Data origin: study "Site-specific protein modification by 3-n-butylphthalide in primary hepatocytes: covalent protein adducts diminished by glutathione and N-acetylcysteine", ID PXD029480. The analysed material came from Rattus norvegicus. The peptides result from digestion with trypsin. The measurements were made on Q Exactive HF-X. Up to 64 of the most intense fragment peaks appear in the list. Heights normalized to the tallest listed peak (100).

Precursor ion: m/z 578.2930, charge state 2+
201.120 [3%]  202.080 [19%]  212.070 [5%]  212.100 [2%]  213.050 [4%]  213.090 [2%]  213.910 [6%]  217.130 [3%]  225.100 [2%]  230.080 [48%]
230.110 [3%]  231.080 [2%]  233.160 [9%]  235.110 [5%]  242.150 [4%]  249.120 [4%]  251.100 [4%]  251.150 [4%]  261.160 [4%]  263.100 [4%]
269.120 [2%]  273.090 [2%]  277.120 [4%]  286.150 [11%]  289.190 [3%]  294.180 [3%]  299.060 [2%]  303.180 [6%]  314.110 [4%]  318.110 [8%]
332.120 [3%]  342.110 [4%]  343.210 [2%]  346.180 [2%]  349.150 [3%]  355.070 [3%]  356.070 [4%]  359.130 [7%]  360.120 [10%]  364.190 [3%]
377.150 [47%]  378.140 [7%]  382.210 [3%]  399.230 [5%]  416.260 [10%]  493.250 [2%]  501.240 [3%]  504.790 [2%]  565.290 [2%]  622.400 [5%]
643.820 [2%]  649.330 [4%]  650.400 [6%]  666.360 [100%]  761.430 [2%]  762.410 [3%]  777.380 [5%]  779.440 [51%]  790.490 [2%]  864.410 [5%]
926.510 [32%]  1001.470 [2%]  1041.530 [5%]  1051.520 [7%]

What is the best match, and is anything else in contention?
NDFISYLQR (high, 99%)

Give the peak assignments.
y2 = 303.180, y3 = 416.260, y5 = 666.360, y6 = 779.440, y7 = 926.510, y8 = 1041.530, b2 = 230.080, b3 = 377.150, y2-NH3 = 286.150, y3-NH3 = 399.230, y5-NH3 = 649.330, y6-H2O = 761.430, y6-NH3 = 762.410, b2-H2O = 212.070, b2-NH3 = 213.050, b3-H2O = 359.130, b3-NH3 = 360.120, a2 = 202.080, a3 = 349.150, internal LQ = 242.150, internal FI = 261.160, internal ISY-H2O = 346.180, internal ISY = 364.190

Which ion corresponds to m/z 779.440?
Identity of m/z 779.440: y6 - the last 6 residues (ISYLQR), charge 1+.

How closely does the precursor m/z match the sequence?
Calculated m/z 578.2933 implies an error of -0.5 ppm.

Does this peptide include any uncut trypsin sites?
Missed cleavages: none.

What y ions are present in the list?
y2, y3, y5, y6, y7 and y8.